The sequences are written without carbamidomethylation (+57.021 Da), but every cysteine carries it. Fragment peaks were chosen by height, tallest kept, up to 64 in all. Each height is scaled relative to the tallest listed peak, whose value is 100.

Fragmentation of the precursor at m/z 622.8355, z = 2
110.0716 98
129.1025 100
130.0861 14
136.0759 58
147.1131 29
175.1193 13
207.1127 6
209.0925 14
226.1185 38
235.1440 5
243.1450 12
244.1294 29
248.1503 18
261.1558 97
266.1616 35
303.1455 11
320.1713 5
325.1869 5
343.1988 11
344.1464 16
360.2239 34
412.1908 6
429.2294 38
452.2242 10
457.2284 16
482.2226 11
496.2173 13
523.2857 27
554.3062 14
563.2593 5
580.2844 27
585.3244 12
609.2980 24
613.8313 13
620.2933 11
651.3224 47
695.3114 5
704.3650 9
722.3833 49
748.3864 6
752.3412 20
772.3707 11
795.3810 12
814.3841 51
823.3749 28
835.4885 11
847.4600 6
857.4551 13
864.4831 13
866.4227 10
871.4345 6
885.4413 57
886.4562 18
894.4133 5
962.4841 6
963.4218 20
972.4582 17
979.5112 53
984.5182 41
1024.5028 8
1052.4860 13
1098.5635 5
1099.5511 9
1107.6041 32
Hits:
#1 HKDDLLYVNK [0.99]
Formula: C56H89N15O17
Calculated monoisotopic mass: 1243.6561 Da
Error: +0.3 ppm
Matched intensity: 64%
Protein match: Protein Wnt-16 (WNT16, Q9UBV4)
Position in protein: 280-289
Measured neutral mass: 1243.656 Da
Explained peaks: 129.1025: y(1)-H2O, 110.0716: imm. H, 261.1558: y(2), 136.0759: imm. Y, 885.4413: b(7), 979.5112: y(8), 722.3833: b(6), 984.5182: b(8), 266.1616: b(2), 360.2239: y(3), 1107.6041: y(9), 147.1131: y(1), 244.1294: y(2)-NH3, 523.2857: y(4), 609.2980: b(5), 248.1503: b(2)-H2O, 457.2284: internal DDLL, 344.1464: internal DDL, 130.0861: y(1)-NH3, 554.3062: y(9)^2+, 864.4831: y(7), 613.8313: p-H2O^2+, 857.4551: a(7), 496.2173: b(4), 243.1450: y(2)-H2O, 343.1988: y(3)-NH3, 847.4600: y(7)-NH3, 962.4841: y(8)-NH3, 1098.5635: b(9)

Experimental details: Sample source (organism): Homo sapiens. Fragmentation was carried out by HCD.